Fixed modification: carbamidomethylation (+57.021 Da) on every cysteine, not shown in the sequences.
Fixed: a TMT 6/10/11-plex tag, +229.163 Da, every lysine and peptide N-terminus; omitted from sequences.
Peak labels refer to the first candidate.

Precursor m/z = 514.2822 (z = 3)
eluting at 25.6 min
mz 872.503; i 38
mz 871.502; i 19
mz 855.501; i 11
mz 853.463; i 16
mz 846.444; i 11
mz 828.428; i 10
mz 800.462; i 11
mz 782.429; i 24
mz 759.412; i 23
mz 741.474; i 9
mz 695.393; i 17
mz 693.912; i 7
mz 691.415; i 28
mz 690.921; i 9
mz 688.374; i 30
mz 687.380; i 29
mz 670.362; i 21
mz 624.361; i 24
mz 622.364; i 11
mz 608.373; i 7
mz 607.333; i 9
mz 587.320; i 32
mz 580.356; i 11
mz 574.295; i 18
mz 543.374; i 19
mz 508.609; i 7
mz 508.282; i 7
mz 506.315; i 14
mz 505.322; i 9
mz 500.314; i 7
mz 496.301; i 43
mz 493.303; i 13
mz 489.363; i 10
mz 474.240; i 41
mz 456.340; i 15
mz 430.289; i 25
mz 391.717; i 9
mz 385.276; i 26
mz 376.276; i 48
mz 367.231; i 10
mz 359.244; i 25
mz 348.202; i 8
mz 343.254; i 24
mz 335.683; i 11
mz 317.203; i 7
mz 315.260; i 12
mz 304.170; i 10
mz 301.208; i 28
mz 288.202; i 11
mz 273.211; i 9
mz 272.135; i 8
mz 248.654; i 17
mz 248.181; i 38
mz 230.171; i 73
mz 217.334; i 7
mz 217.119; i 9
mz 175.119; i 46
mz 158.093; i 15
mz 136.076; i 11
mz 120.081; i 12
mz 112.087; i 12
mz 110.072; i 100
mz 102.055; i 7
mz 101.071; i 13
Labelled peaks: 175.12 -> y1 +R, 288.20 -> y2 +L, 359.24 -> y3 +A, 496.30 -> y4 +H, 248.65 -> y4(2+), 624.36 -> y5 +Q, 695.39 -> y6 +A, 348.20 -> y6(2+), 782.43 -> y7 +S, 391.72 -> y7(2+), 853.46 -> y8 +A, 474.24 -> b2 +ED, 587.32 -> b3 +L, 688.37 -> b4 +T, 759.41 -> b5 +A, 846.44 -> b6 +S, 158.09 -> y1-NH3, 607.33 -> y5-NH3, 304.17 -> y5-NH3(2+), 670.36 -> b4-H2O, 828.43 -> b6-H2O, 508.28 -> p-H2O(3+), 508.61 -> p-NH3(3+), 101.07 -> Imm-Q, 102.06 -> Imm-E, 110.07 -> Imm-H, 112.09 -> Imm-R-NH3, 230.17 -> whole tag
Possible identities:
* EDLTASAQHALR: confident, 99%
Modifications: only the fixed ones
Formula: C62[13C]4H110N19[15N]O22
Calculated mass: 1539.8208 Da
Mass error: +2.6 ppm
Intensity explained: 53%
Backbone bonds with an ion: 10 of 11
Organism: Rattus norvegicus

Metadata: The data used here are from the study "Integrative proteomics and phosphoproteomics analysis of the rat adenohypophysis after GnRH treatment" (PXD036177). Taxon: Rattus norvegicus. The protease here was trypsin. Mass spectrometer Q Exactive HF, fragmentation HCD.